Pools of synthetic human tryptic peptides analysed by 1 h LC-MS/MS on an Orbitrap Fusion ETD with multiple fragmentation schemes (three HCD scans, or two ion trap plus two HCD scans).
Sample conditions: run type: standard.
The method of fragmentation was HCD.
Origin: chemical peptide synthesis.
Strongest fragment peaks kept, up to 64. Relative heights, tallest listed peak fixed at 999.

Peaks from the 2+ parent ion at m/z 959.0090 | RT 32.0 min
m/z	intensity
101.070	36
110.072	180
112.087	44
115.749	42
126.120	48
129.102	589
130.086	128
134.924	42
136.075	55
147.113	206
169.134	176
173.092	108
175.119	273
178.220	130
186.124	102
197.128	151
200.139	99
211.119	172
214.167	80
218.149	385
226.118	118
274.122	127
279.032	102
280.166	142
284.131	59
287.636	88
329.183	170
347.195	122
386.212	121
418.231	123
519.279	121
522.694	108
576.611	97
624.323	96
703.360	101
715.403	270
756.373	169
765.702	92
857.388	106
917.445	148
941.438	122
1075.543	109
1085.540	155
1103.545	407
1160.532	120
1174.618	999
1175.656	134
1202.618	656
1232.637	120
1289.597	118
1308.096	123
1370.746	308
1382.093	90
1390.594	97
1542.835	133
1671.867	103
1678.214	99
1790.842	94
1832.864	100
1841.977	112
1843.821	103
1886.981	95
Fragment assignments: y1 147.113, y2 218.149, y3 347.195, y4 418.231, y5 519.279, y7 715.403, b3 274.122, b11 1103.545, b12 1202.618, y1-H2O 129.102, y1-NH3 130.086, y2-H2O 200.139, y3-H2O 329.183, b11-H2O 1085.540, a12 1174.618, R-NH3 immonium 112.087
Assignment: MAAAVLRDSTSVPVTAEAK
Confidence: 0.90
Next best: nothing close
Molecular formula: C81H141N23O28S
Bond coverage: 8 of 18
Measured neutral mass: 1916.003 Da
Order not fixed by the main ion series: M1-A3, A4-S11, P13-V14